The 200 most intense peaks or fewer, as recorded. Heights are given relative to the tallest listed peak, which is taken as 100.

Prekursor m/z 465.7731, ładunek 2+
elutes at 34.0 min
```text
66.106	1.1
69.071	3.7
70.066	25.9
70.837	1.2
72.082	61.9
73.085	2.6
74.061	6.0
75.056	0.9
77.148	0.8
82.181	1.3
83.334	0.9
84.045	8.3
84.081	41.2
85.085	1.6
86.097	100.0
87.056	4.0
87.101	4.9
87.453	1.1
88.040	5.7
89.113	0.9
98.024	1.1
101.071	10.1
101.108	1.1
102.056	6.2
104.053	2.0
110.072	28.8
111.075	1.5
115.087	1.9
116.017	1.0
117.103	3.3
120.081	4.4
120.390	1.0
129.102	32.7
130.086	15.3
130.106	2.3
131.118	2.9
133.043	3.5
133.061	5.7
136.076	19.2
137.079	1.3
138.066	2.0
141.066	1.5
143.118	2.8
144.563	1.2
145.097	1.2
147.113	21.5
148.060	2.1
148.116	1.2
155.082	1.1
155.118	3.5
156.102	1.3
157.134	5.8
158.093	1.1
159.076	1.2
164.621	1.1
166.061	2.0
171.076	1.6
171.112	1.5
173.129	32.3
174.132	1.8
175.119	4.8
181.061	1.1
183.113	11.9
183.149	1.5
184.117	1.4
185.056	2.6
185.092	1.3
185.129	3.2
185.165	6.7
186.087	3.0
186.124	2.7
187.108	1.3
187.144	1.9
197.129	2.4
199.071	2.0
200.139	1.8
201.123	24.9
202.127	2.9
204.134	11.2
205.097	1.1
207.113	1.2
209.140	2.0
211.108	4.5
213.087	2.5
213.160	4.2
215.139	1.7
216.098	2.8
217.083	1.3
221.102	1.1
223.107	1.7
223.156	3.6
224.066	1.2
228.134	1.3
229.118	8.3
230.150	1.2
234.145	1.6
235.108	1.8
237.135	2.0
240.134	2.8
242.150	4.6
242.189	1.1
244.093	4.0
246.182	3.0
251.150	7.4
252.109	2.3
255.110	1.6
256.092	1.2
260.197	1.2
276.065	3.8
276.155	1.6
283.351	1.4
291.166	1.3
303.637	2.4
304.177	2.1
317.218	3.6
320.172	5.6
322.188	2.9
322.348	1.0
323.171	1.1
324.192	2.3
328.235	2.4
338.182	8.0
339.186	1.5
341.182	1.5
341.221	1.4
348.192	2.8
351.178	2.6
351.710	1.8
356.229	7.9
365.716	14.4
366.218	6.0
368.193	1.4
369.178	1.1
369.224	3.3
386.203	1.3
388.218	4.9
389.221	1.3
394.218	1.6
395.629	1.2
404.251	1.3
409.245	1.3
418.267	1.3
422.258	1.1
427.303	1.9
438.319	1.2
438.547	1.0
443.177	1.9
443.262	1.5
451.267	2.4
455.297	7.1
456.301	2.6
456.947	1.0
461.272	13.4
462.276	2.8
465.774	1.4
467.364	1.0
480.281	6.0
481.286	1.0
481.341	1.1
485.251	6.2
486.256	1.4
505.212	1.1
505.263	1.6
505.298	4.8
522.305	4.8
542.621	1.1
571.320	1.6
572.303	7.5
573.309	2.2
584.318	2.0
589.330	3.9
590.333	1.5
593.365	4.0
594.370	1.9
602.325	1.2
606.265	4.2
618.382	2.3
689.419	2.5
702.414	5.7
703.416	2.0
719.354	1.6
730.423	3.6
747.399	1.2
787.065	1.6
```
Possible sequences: {"SIHLAYVK": "secure"}
Molecular formula: C44H71N11O11; Monoisotopic mass: 929.5335 Da; Mass error: -1.9 ppm; Bond coverage: 7 of 7; Species: Dicentrarchus labrax; Residues whose order the peaks leave open: none
Assignments:
imm V 72.082
imm V 13C 73.085
imm K-NH3 84.081
imm K-NH3 13C 85.085
imm L/I 86.097
imm L/I 13C 87.101
imm K 101.108
imm H 110.072
imm H 13C 111.075
y1-H2O 129.102
y1-NH3 130.086
y1-H2O 13C 130.106
imm Y 136.076
imm Y 13C 137.079
y1 147.113
y1 13C 148.116
internal LA-CO 157.134
a2 173.129
a2 13C 174.132
b2-H2O 183.113
b2-H2O 13C 184.117
internal LA 185.129
b2 201.123
b2 13C 202.127
internal AY-CO 207.113
internal IH-CO 223.156
internal AY 235.108
y2 246.182
internal IH 251.150
b3-H2O 320.172
internal HLA 322.188
b3 338.182
b3 13C 339.186
internal LAY 348.192
y6++ 365.716
y6++ 13C 366.218
y3 409.245
y7++ 422.258
b4 451.267
p++ 465.774
y4 480.281
y4 13C 481.286
internal HLAY 485.251
internal HLAY 13C 486.256
b5 522.305
y5 593.365
y5 13C 594.370
y6 730.423

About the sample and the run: The biological source of the sample is Dicentrarchus labrax. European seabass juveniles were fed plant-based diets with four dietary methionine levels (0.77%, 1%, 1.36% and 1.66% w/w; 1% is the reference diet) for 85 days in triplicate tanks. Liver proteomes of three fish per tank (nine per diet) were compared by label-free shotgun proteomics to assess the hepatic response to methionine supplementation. Experimental condition: material: liver; time: 85 days of feeding. The peptides result from digestion with trypsin. Analysis was carried out on Q Exactive.